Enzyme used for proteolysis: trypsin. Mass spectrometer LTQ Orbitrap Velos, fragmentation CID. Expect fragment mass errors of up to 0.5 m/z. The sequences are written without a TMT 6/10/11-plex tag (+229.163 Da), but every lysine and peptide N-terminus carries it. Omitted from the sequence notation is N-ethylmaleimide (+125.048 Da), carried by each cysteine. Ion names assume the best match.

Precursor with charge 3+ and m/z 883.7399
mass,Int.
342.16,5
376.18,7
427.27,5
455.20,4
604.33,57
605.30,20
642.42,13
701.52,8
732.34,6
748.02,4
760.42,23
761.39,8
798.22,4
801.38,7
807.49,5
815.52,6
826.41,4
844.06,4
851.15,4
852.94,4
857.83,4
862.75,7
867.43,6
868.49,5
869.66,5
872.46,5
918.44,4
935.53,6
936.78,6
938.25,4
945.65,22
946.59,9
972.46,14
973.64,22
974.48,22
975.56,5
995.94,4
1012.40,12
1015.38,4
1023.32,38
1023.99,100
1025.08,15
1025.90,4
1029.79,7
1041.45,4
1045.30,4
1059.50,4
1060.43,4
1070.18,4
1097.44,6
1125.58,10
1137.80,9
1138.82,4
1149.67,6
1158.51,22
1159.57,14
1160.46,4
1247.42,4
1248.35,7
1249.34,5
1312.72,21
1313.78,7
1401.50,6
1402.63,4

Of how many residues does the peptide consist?
The peptide has 17 residues.

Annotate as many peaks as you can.
376.18 -> y(1), 604.33 -> y(2), 760.42 -> y(4), 972.46 -> b(6), 1059.50 -> b(7), 1158.51 -> b(8), 945.65 -> b(13) 2+, 973.64 -> b(14) 2+, 1023.32 -> b(15) 2+, 1137.80 -> b(16) 2+, 1041.45 -> b(7)-H2O, 605.30 -> y(2) isotope, 761.39 -> y(4) isotope, 1159.57 -> b(8) isotope

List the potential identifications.
TYADYESVNECMEGVCK
Estimated confidence: secure, 99%

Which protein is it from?
Enhancer of rudimentary homolog (Erh, P84089), residues 18 to 34.

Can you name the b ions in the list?
b6, b7, b8, b13, b14, b15 and b16.

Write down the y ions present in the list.
y1, y2 and y4.